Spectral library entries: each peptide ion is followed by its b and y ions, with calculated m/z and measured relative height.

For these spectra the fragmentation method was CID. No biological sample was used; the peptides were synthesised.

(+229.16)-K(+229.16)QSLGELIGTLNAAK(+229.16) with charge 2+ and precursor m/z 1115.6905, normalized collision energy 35
376.276	59	y1+
447.313	16	y2+
508.819	6	y8++
518.350	24	y3+
565.361	2	y9++
587.428	31	b1+
607.879	18	b7++
632.393	35	y4+
664.421	12	b8++
692.932	4	b9++
715.487	37	b2+
743.456	10	b10++
745.477	27	y5+
799.998	6	b11++
802.519	31	b3+
846.525	18	y6+
857.019	16	b12++
892.538	37	b13++
903.546	100	y7+
915.603	39	b4+
928.056	92	b14++
972.624	22	b5+
1016.630	45	y8+
1101.667	51	b6+
1129.714	39	y9+
1214.751	53	b7+
1258.757	16	y10+
1315.778	41	y11+
1327.835	92	b8+
1384.856	18	b9+
1428.862	20	y12+
1485.904	18	b10+
1515.894	27	y13+
1598.988	18	b11+
1643.953	18	y14+
1713.031	18	b12+
1784.068	12	b13+
1855.105	27	b14+

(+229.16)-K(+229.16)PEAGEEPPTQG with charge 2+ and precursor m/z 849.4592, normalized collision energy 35
402.198	4	y4+
499.251	74	y5+
535.816	7	b6++
587.428	27	b1+
600.337	19	b7++
628.294	1	y6+
648.864	28	b8++
697.390	5	b9++
747.914	19	b10++
757.336	1	y7+
811.943	43	b11++
813.523	10	b3+
814.358	5	y8+
884.561	6	b4+
885.395	4	y9+
941.582	2	b5+
1070.625	16	b6+
1111.490	9	y11+
1199.667	100	b7+
1296.720	3	b8+
1494.820	1	b10+

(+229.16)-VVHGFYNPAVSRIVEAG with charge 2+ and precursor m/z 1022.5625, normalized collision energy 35
329.239	17	b1+
415.740	2	y8++
428.307	26	b2+
488.271	1	y5+
565.366	21	b3+
572.311	6	b8++
607.830	6	b9++
622.387	12	b4+
638.338	1	y12++
644.373	4	y6+
657.364	6	b10++
700.880	4	b11++
731.405	16	y7+
740.383	2	y14++
769.456	23	b5+
778.930	28	b12++
808.913	7	y15++
830.473	11	y8+
835.472	27	b13++
858.447	11	y16++
885.007	20	b14++
901.510	5	y9+
932.519	18	b6+
949.528	87	b15++
985.047	100	b16++
998.563	41	y10+
1046.562	34	b7+
1112.606	19	y11+
1143.615	4	b8+
1214.652	7	b9+
1275.669	25	y12+
1313.720	11	b10+
1400.752	2	b11+
1422.738	12	y13+
1479.759	54	y14+
1556.854	2	b12+
1616.818	39	y15+
1669.938	2	b13+
1715.886	24	y16+

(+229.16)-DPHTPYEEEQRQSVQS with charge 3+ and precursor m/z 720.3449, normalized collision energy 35
234.108	3	y2+
290.158	1	b3++
340.682	6	b4++
345.197	66	b1+
470.740	3	b6++
535.261	6	b7++
548.267	3	y5+
579.309	10	b3+
599.783	7	b8++
610.281	13	y10++
664.304	13	b9++
680.357	14	b4+
691.813	3	y11++
704.369	8	y6+
728.333	3	b10++
740.339	10	y12++
777.409	1	b5+
790.863	8	y13++
806.384	11	b11++
832.427	7	y7+
870.413	15	b12++
907.919	97	y15++
913.929	18	b13++
961.470	4	y8+
963.463	100	b14++
1027.492	1	b15++
1090.512	4	y9+
1219.555	3	y10+
1479.671	4	y12+

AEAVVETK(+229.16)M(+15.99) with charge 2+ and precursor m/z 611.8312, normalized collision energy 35
201.087	8	b2+
272.124	21	b3+
371.193	33	b4+
426.739	8	y5++
470.261	42	b5+
476.273	17	y6++
511.791	33	y7++
523.311	38	y2+
529.308	100	b8++
576.313	4	y8++
599.304	25	b6+
624.359	46	y3+
700.351	17	b7+
753.401	75	y4+
852.470	67	y5+
1057.609	38	b8+

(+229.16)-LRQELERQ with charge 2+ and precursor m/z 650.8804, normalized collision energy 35
303.178	11	y2+
343.254	1	b1+
432.220	3	y3+
435.274	1	b5++
479.757	1	y7++
499.355	12	b2+
545.304	17	y4+
577.846	100	b7++
627.414	11	b3+
674.347	1	y5+
756.457	16	b4+
802.405	5	y6+
869.541	4	b5+
998.583	18	b6+

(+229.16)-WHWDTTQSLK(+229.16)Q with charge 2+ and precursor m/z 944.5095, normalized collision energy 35
416.250	19	b1+
504.334	12	y2+
553.308	22	b2+
617.418	6	y3+
704.450	17	y4+
736.888	12	y10++
739.388	12	b3+
832.509	8	y5+
854.415	64	b4+
871.475	100	b10++
933.557	5	y6+
955.462	2	b5+
1034.604	59	y7+
1056.510	3	b6+
1149.631	31	y8+
1184.569	8	b7+
1271.601	3	b8+
1335.711	31	y9+
1384.685	5	b9+
1472.770	24	y10+

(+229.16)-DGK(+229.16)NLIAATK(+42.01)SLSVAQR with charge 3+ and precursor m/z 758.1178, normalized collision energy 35
303.178	3	y2+
337.203	1	y6++
345.197	15	b1+
374.215	9	y3+
380.242	2	b3++
402.219	2	b2+
437.263	29	b4++
465.772	2	y8++
473.283	13	y4+
493.805	81	b5++
516.296	5	y9++
550.347	100	b6++
551.814	7	y10++
560.315	30	y5+
585.866	68	b7++
587.333	8	y11++
621.385	67	b8++
643.875	5	y12++
671.908	27	b9++
673.399	21	y6+
700.417	8	y13++
760.431	4	y7+
800.477	31	b11++
857.019	11	b12++
873.519	4	b4+
900.535	25	b13++
930.537	26	y8+
936.067	1	y15++
950.069	12	b14++
964.578	42	y16++
985.588	18	b15++
986.604	11	b5+
1031.584	35	y9+
1049.617	28	b16++
1099.688	9	b6+
1102.621	38	y10+
1170.725	10	b7+
1173.659	43	y11+
1241.762	5	b8+
1286.743	10	y12+
1342.809	5	b9+
1399.827	2	y13+
1513.870	2	y14+

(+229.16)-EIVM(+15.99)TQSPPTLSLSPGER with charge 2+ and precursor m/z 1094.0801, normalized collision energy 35
359.213	15	b1+
458.236	19	y4+
472.297	26	b2+
545.268	11	y5+
571.365	30	b3+
658.352	4	y6+
718.401	15	b4+
745.384	26	y7+
819.448	7	b5+
858.468	7	y8+
947.507	26	b6+
959.516	4	y9+
1034.539	48	b7+
1056.568	19	y10+
1131.592	4	b8+
1153.621	100	y11+
1240.653	41	y12+
1368.712	15	y13+
1442.776	7	b11+
1469.759	22	y14+
1529.808	4	b12+
1616.795	19	y15+
1642.892	7	b13+
1715.863	11	y16+
1729.924	15	b14+
1828.947	7	y17+

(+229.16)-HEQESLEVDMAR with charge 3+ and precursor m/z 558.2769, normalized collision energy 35
175.119	11	y1+
246.156	6	y2+
246.615	1	y4++
248.639	4	b2++
296.150	2	y5++
312.669	18	b3++
360.671	1	y6++
367.229	7	b1+
377.197	39	y3+
417.213	4	y7++
420.706	57	b5++
460.729	3	y8++
477.248	16	b6++
492.223	31	y4+
496.272	7	b2+
525.250	2	y9++
541.769	100	b7++
589.280	2	y10++
591.292	62	y5+
624.330	7	b3+
648.817	16	b9++
653.801	3	y11++
714.337	7	b10++
720.334	55	y6+
749.856	19	b11++
753.373	7	b4+
833.419	14	y7+
840.405	7	b5+
920.451	12	y8+
953.489	4	b6+
1049.493	4	y9+
1082.532	2	b7+